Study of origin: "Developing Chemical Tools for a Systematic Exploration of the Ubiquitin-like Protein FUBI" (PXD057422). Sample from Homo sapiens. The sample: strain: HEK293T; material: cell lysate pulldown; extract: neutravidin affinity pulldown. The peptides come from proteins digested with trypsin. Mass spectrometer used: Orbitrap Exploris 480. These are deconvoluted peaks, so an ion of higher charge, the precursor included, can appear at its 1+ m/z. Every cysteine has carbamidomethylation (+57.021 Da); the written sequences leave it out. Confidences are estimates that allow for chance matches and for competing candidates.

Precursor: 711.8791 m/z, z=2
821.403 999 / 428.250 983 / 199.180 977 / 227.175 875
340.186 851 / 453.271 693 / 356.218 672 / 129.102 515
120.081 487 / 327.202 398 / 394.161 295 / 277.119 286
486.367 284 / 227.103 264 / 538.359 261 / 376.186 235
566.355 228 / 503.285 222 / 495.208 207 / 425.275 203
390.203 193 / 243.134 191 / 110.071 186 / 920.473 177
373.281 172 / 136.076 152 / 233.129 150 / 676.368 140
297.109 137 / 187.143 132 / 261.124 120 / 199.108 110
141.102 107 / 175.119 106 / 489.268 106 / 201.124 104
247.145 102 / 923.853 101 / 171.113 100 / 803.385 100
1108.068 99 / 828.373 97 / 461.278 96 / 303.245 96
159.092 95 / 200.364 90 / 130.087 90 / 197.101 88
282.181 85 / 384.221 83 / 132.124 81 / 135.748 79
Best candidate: IIEFVPTKTPYD (prob. 99%)
Mass error: -0.4 ppm
Intensity explained: 53%
Bonds covered: 7 of 11
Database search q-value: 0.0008
From protein: Acetyl-CoA carboxylase 1 (ACACA, Q13085)
Residues: 1922-1933
Peptide ends: one end was not made by the enzyme
Order not shown by the fragments: P6-K8, Y11-D12
Fragment ions:
imm. F: 120.081
imm. Y: 136.076
a2: 199.180
b2: 227.175
y2: 297.109
internal PTK: 327.202
b3: 356.218
internal EFV: 376.186
internal IEF: 390.203
y3: 394.161
internal PTKT: 428.250
internal IEFV: 489.268
y4: 495.208
b4: 503.285
y7-18: 803.385
y7: 821.403
y8: 920.473